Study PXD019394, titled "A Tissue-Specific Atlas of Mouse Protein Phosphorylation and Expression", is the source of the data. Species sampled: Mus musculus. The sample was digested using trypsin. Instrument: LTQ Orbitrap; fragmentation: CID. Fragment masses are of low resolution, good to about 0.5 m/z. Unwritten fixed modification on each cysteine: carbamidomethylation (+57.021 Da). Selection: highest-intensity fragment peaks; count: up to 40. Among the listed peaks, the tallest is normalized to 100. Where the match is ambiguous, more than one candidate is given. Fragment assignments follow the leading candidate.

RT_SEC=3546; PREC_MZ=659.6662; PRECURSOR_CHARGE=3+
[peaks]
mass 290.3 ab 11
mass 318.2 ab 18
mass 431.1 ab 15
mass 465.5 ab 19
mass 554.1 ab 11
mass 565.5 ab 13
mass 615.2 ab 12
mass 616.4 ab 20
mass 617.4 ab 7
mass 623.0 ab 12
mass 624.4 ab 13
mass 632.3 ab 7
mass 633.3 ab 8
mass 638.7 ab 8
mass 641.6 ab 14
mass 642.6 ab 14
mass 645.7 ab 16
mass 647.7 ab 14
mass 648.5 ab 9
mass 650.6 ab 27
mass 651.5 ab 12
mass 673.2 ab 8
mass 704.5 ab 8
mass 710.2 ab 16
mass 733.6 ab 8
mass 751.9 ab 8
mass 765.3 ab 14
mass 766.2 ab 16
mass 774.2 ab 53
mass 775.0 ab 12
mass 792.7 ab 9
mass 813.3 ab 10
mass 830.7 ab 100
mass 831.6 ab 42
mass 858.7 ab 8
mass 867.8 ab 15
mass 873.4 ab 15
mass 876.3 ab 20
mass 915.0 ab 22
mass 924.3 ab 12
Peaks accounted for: 650.6 y6 | 565.5 y11++ | 645.7 y12++ | 710.2 y13++ | 774.2 y14++ | 830.7 y15++ | 616.4 y16+++ | 318.2 b2 | 615.2 b10++ | 867.8 b15++ | 858.7 b15-H2O++ | 290.3 a2 | 651.5 y6 isotope
First choice: MWIQECN[+0.9840]GHAVPPLVPK [leaning]
Observed mass: 1975.977 Da